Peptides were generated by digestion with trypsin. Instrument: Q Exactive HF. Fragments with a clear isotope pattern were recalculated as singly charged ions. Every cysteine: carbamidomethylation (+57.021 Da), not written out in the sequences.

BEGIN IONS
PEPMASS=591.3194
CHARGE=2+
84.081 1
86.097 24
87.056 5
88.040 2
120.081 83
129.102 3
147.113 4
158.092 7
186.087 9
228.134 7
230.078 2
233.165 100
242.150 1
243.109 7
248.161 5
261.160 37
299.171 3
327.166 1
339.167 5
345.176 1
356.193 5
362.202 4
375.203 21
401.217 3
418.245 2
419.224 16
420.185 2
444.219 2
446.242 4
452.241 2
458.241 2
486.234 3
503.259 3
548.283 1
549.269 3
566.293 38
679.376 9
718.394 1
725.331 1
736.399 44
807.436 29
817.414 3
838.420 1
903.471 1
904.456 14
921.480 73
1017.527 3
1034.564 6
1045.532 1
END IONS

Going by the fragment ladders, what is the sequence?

Charge 2+ and m/z 591.3194 put the neutral mass of the precursor at 1180.624 Da.

The y ladder begins at 19.018 (water plus a proton) and is read from the C-terminus:
y1 147.113: +128.095 = K
y2 248.161: +101.048 = T
y3 362.202: +114.041 = N
y4 419.224: +57.022 = G
y5 566.293: +147.069 = F
y6 679.376: +113.083 = L/I
y7 736.399: +57.023 = G
y8 807.436: +71.037 = A
y9 921.480: +114.044 = N
y10 1034.564: +113.084 = L/I
Gap between the last y ion and the whole peptide (MH+): 147.07 = F

b ladder (N-terminus first), start = proton (1.007):
b2 261.160: +260.153 = a mass that would fit F + L/I
b3 375.203: +114.043 = N
b4 446.242: +71.039 = A
b5 503.259: +57.017 = G

Matched to FLNAGIFGNTK, 1180.624 Da calc. The mass differences alone cannot distinguish L from I.

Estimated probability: 0.99
Annotated peaks: K-NH3 immonium (84.081), L/I immonium (86.097), N immonium (87.056), F immonium (120.081), y1-H2O (129.102), y1 (147.113), internal NA-CO (158.092), internal NA (186.087), internal LN (228.134), a2 (233.165), internal AGI (242.150), internal NAG (243.109), y2 (248.161), b2 (261.160), internal LNA (299.171), y3-NH3 (345.176), internal LNAG (356.193), y3 (362.202), b3 (375.203), y4-H2O (401.217), a4 (418.245), y4 (419.224), internal FGNT (420.185), b4 (446.242), y9-H2O^2 (452.241), b5-NH3 (486.234), b5 (503.259), y5-H2O (548.283), y5-NH3 (549.269), y5 (566.293), y6 (679.376), y7-H2O (718.394), y7 (736.399), y8 (807.436), y9-H2O (903.471), y9-NH3 (904.456), y9 (921.480), y10 (1034.564)